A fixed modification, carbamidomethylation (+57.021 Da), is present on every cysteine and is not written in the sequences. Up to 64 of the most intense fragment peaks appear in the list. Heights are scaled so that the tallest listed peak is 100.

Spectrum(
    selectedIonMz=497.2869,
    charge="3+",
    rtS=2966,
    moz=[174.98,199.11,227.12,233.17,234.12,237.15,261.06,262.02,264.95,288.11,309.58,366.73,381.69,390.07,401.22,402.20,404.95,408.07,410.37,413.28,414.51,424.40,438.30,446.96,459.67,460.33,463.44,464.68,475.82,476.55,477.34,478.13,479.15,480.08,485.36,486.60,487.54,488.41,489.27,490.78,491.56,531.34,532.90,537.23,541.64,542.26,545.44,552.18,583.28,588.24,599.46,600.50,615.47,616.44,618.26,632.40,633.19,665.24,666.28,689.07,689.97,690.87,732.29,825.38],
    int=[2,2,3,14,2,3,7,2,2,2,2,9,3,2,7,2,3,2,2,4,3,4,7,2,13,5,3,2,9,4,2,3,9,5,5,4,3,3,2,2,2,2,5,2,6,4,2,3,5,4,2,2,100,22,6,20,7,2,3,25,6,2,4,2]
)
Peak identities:
y2 +LR 288.11
y3 +L 401.22
y5 +VV 599.46
y7 +PE 825.38
y7++ 413.28
y10++ +M(+15.99)EK 615.47
y11++ +F 689.07
y11+++ 459.67
b2 +LF 261.06
b4 +M(+15.99)E 537.23
b5 +K 665.24
a2 233.17
y3 M+1 402.20
Call: LFM(+15.99)EKPEVVLLR
How sure: secure
Modified residues: oxidation on M3; Monoisotopic mass: 1488.8374 Da; Error: +1.0 ppm; Explained intensity: 45%; Backbone bonds with an ion: 7 of 11; Neutral mass: 1488.839 Da; Stretches of unproven order: M3-E4, P6-E7, L11-R12

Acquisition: Protease: trypsin. Fragmentation: CID. Fragment tolerance: 0.5 m/z.